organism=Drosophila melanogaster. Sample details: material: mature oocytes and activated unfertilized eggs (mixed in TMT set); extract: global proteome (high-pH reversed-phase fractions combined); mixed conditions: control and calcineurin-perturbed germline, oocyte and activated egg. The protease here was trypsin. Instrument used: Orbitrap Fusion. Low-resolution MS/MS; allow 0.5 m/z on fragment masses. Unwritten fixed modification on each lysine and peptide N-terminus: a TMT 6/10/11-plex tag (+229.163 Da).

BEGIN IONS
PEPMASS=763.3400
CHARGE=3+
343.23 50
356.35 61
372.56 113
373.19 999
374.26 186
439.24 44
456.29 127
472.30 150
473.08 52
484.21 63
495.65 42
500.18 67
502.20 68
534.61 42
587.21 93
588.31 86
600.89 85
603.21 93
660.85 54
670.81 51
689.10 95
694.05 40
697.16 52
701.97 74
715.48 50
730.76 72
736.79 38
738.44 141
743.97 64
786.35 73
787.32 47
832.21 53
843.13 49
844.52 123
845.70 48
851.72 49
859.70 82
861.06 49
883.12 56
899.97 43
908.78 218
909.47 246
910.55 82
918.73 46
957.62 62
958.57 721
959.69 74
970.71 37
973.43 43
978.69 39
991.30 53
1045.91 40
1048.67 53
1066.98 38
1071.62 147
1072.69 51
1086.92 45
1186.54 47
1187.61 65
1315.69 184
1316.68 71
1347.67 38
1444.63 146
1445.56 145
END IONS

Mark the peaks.
b1 (343.23); y3 (373.19); y3 isotope (374.26); b2 (456.29); y4 (472.30); y5 (587.21); b3 (603.21); y6 (715.48); b11-H3PO4++ (738.44); y7 or b6-H3PO4 (844.52); b13-H3PO4++ (859.70); b13++ (908.78); b14++ (958.57); b7 (1071.62); b7 isotope (1072.69); b8 (1186.54); b9 (1315.69); b9 isotope (1316.68); b10 (1444.63); b10 isotope (1445.56)

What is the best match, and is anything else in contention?
LIFS(ph)GDEDEEEQDVPTR
Est. probability: 0.90
Competing matches: none

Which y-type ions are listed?
y3, y4, y5 and y6.